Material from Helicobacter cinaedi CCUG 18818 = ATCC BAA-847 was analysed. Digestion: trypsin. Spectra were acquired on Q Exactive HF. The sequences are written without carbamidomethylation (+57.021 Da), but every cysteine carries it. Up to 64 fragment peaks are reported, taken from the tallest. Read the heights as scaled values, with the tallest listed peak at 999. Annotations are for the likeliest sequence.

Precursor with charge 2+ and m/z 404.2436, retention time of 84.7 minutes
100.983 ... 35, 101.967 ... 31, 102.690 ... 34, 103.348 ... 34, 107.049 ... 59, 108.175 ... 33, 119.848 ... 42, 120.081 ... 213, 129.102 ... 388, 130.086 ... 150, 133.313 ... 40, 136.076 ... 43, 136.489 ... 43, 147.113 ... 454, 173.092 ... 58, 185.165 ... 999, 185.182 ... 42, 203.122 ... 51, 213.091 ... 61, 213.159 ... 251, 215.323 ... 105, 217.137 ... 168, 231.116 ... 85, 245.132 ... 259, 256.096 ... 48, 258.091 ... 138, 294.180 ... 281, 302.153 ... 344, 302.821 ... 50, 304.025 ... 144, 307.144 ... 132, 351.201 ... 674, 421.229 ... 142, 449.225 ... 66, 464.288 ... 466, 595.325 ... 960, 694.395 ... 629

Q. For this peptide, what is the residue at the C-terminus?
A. Lysine, symbol K.

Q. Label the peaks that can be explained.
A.
m/z 120.081: F immonium
m/z 129.102: y1-H2O
m/z 130.086: y1-NH3
m/z 147.113: y1
m/z 185.165: a2
m/z 203.122: int VM-CO
m/z 213.159: b2
m/z 217.137: int ML-CO
m/z 231.116: int VM
m/z 245.132: int ML
m/z 294.180: y2
m/z 302.153: int MLG
m/z 351.201: y3
m/z 464.288: y4
m/z 595.325: y5
m/z 694.395: y6

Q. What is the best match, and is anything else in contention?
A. IVMLGFK (confidence 0.99)

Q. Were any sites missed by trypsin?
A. No.

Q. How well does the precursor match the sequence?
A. The error is +0.3 ppm, given a calculated m/z of 404.2435.

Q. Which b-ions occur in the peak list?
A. b2.

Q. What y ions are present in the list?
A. y1, y2, y3, y4, y5 and y6.